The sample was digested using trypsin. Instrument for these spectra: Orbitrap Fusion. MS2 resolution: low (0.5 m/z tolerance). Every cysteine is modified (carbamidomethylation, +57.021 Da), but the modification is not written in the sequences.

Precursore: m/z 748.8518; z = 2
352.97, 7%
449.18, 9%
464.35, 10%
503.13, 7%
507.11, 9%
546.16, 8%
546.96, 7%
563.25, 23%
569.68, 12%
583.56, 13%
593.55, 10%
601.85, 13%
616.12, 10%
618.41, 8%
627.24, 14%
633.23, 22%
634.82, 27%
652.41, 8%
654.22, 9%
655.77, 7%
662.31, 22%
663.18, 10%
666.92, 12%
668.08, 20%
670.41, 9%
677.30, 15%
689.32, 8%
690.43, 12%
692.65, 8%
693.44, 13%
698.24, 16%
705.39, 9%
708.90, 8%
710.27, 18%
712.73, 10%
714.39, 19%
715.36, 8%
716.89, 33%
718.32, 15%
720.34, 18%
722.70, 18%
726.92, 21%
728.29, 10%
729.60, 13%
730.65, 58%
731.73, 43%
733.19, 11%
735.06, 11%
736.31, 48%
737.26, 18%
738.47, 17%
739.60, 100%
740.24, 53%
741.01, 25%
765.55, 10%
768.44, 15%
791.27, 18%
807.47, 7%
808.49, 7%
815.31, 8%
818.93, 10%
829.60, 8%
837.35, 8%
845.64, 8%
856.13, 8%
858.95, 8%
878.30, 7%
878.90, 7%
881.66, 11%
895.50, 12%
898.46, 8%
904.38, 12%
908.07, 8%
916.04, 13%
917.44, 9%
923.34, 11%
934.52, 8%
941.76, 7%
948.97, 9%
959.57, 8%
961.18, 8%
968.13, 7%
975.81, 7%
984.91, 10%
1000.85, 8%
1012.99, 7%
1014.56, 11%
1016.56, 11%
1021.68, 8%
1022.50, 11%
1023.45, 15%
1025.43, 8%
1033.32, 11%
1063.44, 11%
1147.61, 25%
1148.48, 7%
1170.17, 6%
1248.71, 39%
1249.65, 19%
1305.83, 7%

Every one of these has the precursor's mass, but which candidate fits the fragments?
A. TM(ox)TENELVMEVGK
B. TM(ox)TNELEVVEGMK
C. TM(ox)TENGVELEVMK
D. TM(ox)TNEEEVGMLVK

B. Matched b and y ion counts: 9 for A, 11 for B, 6 for C and 9 for D.

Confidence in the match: 99%
Fragment matches: 739.60 precursor-H2O++, 1248.71 y11+, 1147.61 y10+, 563.25 y5+, 662.31 y6+, 1249.65 y11+ 13C, 791.27 y7+, 904.38 y8+, 1033.32 b9+ or y9+, 464.35 y4+ or b4+, 663.18 y6+ 13C, 917.44 b8-NH3+, 689.32 b6-NH3+ or y12-H2O++, 934.52 b8+, 1148.48 y10+ 13C